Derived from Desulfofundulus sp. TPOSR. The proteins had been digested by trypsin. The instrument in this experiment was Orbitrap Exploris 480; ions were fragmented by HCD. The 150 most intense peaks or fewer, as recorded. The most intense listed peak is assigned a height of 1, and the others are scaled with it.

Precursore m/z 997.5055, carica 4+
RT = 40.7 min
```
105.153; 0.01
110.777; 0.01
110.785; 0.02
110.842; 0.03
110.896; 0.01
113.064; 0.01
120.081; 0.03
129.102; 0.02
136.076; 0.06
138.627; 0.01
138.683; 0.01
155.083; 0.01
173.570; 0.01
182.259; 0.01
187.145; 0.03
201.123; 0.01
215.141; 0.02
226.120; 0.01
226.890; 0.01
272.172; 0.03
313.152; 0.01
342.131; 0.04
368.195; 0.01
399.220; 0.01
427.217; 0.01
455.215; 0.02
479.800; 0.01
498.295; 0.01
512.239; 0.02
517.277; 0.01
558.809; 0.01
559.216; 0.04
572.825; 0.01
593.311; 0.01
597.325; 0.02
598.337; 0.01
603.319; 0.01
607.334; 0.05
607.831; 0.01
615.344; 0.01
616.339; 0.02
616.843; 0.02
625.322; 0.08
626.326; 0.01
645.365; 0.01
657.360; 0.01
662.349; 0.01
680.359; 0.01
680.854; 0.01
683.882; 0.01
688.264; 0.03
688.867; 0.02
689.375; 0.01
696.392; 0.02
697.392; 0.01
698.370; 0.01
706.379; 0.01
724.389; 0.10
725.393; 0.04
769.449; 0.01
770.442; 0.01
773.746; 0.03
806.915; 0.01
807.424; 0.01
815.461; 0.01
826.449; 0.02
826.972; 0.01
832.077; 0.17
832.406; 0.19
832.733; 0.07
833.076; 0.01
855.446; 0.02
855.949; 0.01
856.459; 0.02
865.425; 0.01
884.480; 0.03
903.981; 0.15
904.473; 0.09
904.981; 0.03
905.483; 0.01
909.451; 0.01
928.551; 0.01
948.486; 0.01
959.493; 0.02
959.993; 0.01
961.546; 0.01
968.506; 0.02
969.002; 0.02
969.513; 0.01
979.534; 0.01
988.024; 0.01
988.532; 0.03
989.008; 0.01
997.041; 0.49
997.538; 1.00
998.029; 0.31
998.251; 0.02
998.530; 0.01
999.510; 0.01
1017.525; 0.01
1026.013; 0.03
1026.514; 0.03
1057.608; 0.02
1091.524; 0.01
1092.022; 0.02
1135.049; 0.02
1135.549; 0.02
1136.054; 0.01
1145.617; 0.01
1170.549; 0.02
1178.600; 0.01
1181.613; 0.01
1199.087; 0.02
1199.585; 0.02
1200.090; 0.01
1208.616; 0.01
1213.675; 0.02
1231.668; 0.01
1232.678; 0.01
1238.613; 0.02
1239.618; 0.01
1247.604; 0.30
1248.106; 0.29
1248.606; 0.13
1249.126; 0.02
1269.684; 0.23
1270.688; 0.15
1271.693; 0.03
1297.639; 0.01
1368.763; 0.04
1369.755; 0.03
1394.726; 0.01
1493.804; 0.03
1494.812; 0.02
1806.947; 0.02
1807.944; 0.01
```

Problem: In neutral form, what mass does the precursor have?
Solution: A neutral mass of 3985.993 Da follows from (m/z − 1.00728) × 4.

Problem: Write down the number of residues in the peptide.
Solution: 35 amino acid residues.

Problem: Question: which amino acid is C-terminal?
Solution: R = arginine.

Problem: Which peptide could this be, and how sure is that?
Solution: {"TIGQKLQDLFSYVPGASMDEPPPLTTYKEHELEPR": "99%"}

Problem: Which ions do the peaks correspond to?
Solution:
mz,ion
120.081,imm F
136.076,imm Y
155.083,int PG
187.145,a2
215.141,b2
226.120,int PGA
272.172,y2
313.152,int PGAS
342.131,int DEP
559.216,int PGASMD
572.825,b10^2
607.334,b11-H2O^2
607.831,b11-H2O^2+i
616.339,b11^2
616.843,b11^2+i
625.322,y5-H2O
626.326,y5-H2O+i
688.867,b12-H2O^2
689.375,b12-H2O^2+i
769.449,b7
806.915,y13^2
807.424,y13^2+i
832.077,y22^3
832.406,y22^3+i
832.733,y22^3+2i
855.446,y14^2
855.949,y14^2+i
884.480,b8
903.981,y15^2
909.451,y7
959.493,y16-H2O^2
959.993,y16-H2O^2+i
968.506,y16^2
969.002,y16^2+i
1017.525,b19-H2O^2
1026.013,y17^2
1026.514,y17^2+i
1091.524,y18^2
1092.022,y18^2+i
1135.049,y19^2
1135.549,y19^2+i
1136.054,y19^2+2i
1170.549,y20^2
1199.087,y21^2
1199.585,y21^2+i
1200.090,y21^2+2i
1213.675,b11-H2O
1231.668,b11
1232.678,b11+i
1238.613,y22-H2O^2
1247.604,y22^2
1248.106,y22^2+i
1248.606,y22^2+2i
1394.726,b12
1493.804,b13
1494.812,b13+i
1806.947,y15
1807.944,y15+i

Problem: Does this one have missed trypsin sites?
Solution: Yes; the enzyme missed 2, after K5 and K28.

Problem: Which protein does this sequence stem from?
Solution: Formate dehydrogenase subunit beta (SAMN02745219_00997, A0A1M6DTW8, Desulfofundulus thermosubterraneus), residues 341 to 375.